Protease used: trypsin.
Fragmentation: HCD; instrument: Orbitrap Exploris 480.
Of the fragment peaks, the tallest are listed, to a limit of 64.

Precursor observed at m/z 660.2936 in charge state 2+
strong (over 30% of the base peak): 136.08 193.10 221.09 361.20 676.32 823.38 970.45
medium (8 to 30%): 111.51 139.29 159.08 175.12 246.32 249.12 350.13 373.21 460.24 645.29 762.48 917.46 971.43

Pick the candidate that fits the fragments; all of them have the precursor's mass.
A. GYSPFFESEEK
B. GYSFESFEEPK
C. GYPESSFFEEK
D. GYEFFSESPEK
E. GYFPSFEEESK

Chosen: D (GYEFFSESPEK). Per candidate, the matched b and y ions number 1 for A, 2 for B, 1 for C, 7 for D and 1 for E.

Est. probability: 99%
Explained peaks: 136.08 (Imm-Y), 193.10 (a2), 221.09 (b2), 350.13 (b3), 373.21 (y3), 460.24 (y4), 676.32 (y6), 823.38 (y7), 970.45 (y8)